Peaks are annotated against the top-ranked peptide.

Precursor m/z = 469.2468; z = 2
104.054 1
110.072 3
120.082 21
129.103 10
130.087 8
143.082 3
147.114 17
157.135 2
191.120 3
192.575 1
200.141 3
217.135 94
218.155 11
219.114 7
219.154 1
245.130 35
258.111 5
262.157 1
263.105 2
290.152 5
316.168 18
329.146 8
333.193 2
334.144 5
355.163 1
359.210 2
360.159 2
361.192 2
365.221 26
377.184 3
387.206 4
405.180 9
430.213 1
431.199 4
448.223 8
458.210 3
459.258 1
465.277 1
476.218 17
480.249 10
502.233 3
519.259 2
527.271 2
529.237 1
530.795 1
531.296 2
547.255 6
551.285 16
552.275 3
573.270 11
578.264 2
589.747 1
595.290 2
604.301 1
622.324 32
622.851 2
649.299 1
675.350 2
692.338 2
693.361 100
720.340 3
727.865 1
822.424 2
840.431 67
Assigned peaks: {"147.114": "y1 +K", "365.221": "y3 +FA", "480.249": "y4 +D", "551.285": "y5 +A", "622.324": "y6 +A", "693.361": "y7 +A", "840.431": "y8 +F", "245.130": "b2 +PF", "316.168": "b3 +A", "387.206": "b4 +A", "573.270": "b6 +AD", "720.340": "b7 +F", "129.103": "y1-H2O", "130.087": "y1-NH3", "200.141": "y2-H2O", "675.350": "y7-H2O", "822.424": "y8-H2O", "217.135": "a2", "359.210": "a4", "143.082": "int(AA)", "191.120": "int(FA-CO)", "219.114": "int(FA)", "258.111": "int(AAD)", "263.105": "int(DF)", "290.152": "int(FAA)", "329.146": "int(AAAD)", "334.144": "int(ADF)", "361.192": "int(FAAA)", "405.180": "int(AADF)", "120.082": "immonium F"}
Peptide: PFAAADFAK
Assignment confidence: high
Formula: C45H64N10O12
Precursor error: +9.1 ppm
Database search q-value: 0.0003
From protein: Periplasmic chaperone PpiD (C3Y92_03140, A0A4P6HMG5)
Protein positions: 193-201
Precursor neutral mass: 936.479 Da

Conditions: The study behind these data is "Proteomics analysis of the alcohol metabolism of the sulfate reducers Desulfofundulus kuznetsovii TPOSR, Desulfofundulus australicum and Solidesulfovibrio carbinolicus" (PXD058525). Sample conditions: material: cells; genotype: wild type; treatment: electron donor: ethanol; dose: 20 mM; medium: sulfate basal medium with cobalt and vitamin B12; time: mid-exponential phase. Proteolysis was carried out with trypsin. Acquisition: HCD on Orbitrap Exploris 480.